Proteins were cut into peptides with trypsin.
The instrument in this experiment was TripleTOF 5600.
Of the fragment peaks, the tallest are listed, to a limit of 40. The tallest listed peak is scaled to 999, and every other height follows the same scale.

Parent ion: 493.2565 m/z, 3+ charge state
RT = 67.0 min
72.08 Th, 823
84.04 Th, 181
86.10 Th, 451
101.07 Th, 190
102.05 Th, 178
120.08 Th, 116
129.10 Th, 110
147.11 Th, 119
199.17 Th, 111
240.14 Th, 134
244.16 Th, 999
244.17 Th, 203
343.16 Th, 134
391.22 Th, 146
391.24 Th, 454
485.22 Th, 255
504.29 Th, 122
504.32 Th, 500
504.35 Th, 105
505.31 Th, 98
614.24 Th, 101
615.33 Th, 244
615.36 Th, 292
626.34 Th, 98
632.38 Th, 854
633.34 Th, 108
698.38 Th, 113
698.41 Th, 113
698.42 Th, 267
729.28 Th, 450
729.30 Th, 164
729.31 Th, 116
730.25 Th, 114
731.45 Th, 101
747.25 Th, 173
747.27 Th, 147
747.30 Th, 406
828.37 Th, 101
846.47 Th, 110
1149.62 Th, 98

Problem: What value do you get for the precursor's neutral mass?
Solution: The expression (m/z − 1.00728) × 3 evaluates to 1476.748 Da.

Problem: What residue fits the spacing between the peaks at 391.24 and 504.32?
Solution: Observed difference: 113.08. Matching residue: leucine or isoleucine (L/I). Residue mass: 113.08.

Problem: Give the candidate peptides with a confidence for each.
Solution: EKNMEDVQIFPK - 0.99

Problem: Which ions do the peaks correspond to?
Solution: y2+ (244.16), y5+ (632.38), imm V (72.08), y4+ (504.32), y3+ (391.24), imm L/I (86.10), b6-H2O+ (729.28), b6+ (747.30), y5-NH3+ (615.36), b4-H2O+ (485.22), imm Q (101.07), imm E-H2O (84.04), a1+ (102.05), b2-H2O+ (240.14), internal-DVQ (343.16), y1+ (147.11), imm F (120.08), y1-H2O+ (129.10), y7+ (846.47), y6+ (731.45), b7-H2O+ (828.37)

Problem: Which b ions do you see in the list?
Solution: b6.